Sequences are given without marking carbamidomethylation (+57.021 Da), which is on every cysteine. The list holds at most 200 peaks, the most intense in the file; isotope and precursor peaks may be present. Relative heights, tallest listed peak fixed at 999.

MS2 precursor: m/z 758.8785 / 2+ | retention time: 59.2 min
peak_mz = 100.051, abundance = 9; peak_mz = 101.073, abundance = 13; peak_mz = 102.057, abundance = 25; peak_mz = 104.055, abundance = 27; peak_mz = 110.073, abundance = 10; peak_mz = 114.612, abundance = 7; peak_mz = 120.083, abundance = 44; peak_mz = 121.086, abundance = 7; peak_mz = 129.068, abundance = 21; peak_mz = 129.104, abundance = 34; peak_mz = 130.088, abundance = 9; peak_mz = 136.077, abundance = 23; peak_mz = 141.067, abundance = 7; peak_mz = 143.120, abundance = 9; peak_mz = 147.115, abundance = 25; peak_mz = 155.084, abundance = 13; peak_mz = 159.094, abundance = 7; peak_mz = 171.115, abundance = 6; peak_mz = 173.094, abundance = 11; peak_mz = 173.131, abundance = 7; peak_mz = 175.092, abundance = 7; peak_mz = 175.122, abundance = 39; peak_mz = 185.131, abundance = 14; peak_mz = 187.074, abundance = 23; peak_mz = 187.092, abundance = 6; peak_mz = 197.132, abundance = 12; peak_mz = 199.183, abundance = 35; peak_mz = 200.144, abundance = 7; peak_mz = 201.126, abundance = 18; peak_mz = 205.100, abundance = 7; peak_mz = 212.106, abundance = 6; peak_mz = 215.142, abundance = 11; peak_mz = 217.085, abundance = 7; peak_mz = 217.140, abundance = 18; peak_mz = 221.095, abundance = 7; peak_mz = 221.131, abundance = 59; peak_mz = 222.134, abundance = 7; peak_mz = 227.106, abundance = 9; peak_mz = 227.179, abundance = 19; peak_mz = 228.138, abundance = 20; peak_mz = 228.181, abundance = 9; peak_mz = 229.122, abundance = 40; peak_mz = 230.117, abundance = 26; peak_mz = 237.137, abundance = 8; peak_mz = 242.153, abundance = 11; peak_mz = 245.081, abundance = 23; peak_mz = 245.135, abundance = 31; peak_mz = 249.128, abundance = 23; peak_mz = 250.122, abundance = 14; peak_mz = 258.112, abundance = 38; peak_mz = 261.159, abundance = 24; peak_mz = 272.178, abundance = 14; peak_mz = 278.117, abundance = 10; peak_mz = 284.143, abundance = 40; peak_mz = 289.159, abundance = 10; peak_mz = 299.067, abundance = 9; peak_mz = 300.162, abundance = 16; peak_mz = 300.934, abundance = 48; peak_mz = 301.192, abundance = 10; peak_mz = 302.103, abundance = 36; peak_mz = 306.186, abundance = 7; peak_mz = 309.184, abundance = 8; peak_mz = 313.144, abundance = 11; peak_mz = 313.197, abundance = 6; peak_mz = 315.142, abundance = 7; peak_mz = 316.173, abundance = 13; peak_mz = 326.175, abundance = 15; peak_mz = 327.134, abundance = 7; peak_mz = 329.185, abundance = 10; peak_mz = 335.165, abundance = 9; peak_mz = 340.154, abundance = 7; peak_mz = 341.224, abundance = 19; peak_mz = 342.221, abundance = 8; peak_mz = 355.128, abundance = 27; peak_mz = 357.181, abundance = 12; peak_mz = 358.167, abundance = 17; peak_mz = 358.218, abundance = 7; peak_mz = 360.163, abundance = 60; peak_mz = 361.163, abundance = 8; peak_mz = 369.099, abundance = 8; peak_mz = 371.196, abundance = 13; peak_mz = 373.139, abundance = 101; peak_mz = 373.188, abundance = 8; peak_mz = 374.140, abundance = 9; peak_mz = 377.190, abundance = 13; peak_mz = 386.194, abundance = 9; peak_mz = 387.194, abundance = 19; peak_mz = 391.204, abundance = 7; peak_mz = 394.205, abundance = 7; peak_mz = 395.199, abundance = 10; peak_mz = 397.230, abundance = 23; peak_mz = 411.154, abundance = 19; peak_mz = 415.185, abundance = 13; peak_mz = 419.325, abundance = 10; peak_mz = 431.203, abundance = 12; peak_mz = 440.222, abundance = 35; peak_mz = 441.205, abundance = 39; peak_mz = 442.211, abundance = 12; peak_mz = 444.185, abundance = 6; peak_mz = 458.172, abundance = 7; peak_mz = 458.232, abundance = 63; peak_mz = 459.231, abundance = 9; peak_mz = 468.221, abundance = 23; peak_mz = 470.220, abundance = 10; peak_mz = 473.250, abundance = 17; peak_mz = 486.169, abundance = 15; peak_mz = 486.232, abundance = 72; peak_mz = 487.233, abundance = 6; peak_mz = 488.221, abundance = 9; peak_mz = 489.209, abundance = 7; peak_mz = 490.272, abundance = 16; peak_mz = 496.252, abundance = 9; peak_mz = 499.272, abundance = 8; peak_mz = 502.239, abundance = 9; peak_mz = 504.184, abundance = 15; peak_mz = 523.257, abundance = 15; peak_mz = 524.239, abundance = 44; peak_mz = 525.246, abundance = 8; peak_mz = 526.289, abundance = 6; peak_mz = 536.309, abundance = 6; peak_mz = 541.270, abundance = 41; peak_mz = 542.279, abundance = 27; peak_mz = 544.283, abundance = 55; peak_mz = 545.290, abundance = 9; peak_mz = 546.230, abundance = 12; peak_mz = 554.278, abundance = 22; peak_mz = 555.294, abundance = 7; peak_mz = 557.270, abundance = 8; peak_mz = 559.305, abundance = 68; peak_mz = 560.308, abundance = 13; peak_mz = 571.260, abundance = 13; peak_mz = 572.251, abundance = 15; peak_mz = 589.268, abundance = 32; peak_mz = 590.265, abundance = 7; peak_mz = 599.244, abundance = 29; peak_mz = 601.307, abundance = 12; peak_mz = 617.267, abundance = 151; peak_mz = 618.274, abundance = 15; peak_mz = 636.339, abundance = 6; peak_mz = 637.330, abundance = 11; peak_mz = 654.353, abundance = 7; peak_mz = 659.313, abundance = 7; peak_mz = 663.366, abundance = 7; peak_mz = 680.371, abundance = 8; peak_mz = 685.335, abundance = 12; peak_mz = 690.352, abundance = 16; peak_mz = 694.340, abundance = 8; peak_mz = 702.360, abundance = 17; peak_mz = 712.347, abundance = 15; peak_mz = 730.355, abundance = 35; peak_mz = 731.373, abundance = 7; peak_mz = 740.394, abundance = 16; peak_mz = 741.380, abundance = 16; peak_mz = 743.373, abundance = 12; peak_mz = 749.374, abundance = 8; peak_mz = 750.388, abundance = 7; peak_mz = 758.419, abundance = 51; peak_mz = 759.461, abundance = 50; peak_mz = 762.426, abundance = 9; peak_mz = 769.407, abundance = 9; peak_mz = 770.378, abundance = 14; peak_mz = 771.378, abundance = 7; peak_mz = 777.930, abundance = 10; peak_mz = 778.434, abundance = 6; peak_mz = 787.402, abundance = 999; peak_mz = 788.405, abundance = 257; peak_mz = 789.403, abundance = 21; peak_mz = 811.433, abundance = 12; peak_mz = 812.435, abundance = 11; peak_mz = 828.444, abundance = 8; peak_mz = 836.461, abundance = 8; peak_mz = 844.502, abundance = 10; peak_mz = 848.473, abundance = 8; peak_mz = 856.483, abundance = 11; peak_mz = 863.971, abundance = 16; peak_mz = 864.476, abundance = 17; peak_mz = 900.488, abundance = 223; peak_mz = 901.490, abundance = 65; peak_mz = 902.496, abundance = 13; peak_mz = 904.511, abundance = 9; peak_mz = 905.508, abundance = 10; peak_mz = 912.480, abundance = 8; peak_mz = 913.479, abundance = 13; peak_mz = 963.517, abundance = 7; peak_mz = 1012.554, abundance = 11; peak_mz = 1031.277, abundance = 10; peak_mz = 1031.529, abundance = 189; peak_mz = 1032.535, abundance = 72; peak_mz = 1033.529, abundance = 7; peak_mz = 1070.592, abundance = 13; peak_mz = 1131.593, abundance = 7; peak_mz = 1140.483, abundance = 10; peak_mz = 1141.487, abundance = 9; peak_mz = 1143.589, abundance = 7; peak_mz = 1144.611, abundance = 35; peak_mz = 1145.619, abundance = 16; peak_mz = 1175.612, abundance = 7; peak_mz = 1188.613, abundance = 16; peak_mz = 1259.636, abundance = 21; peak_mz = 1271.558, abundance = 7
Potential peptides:
- AGEDLMIPMPTWR (99%)
Molecular formula: C67H105N17O19S2; Calculated mass: 1515.7214 Da; Precursor mass error: +13.9 ppm; Bond coverage: 9 of 12; Source protein: 2-dehydropantoate 2-reductase N-terminal domain-containing protein (RAK27_03895, A0AAW9JQE2); Residues: 288-300; Taxon: Carnobacterium maltaromaticum
Marked peaks: 175.12 (y1), 559.31 (y4), 690.35 (y5), 787.40 (y6), 394.21 (y6++), 900.49 (y7), 1031.53 (y8), 1144.61 (y9), 1259.64 (y10), 129.07 (b2), 258.11 (b3), 373.14 (b4), 486.23 (b5), 617.27 (b6), 730.36 (b7), 770.38 (y6-NH3), 355.13 (b4-H2O), 468.22 (b5-H2O), 712.35 (b7-H2O), 101.07 (a2), 230.12 (a3), 458.23 (a5), 702.36 (a7), 187.07 (GE internal), 201.13 (DL-CO internal), 217.09 (ED-CO internal), 217.14 (LM-CO internal), 229.12 (DL internal), 245.08 (ED internal), 245.14 (LM internal), 302.10 (GED internal), 340.15 (EDL-H2O internal), 358.17 (EDL internal), 358.22 (LMI internal), 360.16 (DLM internal), 415.19 (GEDL internal), 473.25 (DLMI internal), 489.21 (EDLM internal), 102.06 (imm. E), 104.06 (imm. M), 159.09 (imm. W), 361.16 (DLM internal isotope), 374.14 (b4 isotope), 459.23 (a5 isotope), 487.23 (b5 isotope), 560.31 (y4 isotope), 618.27 (b6 isotope), 771.38 (y6-NH3 isotope), 788.41 (y6 isotope), 789.40 (y6 2nd isotope), 901.49 (y7 isotope), 902.50 (y7 2nd isotope), 1032.54 (y8 isotope), 1033.53 (y8 2nd isotope), 1145.62 (y9 isotope)

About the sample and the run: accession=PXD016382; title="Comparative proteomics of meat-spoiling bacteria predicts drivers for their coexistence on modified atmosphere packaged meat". The sample: material: bacterial cells; medium: meat simulation medium; time: exponential growth phase. The proteins had been digested by trypsin. Tandem mass spectra were obtained on Q Exactive HF-X by means of HCD fragmentation.